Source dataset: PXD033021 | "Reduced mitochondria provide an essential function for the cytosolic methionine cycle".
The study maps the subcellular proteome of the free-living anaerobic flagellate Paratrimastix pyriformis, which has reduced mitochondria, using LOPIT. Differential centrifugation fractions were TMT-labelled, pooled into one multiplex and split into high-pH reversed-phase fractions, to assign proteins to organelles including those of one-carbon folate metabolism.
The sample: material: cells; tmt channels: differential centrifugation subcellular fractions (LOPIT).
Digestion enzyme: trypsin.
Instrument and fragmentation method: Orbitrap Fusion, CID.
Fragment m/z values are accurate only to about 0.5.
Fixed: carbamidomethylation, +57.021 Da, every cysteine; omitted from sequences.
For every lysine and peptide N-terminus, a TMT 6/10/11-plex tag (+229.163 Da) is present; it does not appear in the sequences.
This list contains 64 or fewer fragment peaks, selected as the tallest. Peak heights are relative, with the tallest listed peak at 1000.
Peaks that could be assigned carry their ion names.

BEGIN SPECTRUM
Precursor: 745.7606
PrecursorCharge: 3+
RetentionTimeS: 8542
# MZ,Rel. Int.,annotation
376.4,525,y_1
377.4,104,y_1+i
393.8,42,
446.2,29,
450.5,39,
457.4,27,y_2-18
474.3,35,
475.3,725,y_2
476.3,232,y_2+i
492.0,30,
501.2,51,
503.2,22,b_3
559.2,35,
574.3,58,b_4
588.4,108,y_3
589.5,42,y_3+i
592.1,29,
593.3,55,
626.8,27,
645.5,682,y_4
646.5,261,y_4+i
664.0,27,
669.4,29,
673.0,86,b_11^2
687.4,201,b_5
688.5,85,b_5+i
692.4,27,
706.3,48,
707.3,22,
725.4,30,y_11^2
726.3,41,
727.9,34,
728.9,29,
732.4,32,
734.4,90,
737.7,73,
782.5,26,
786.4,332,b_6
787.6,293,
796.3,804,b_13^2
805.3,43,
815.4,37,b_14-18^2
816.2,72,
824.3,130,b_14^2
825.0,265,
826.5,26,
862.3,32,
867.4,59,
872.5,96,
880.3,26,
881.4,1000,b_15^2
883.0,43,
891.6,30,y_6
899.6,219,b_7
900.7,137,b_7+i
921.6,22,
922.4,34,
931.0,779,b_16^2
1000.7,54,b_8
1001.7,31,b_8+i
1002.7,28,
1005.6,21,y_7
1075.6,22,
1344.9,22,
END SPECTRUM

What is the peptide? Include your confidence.
DASAIVLTDDNFVGIVK
Confidence: 99%

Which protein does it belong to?
Calcium-transporting ATPase 8 (PAPYR_7813, A0ABQ8UC72), residues 1158 to 1174; number of other genes with the same peptide: 1.

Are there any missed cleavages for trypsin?
None.

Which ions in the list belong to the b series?
b3, b4, b5, b6, b7, b8, b11, b13, b14, b15 and b16.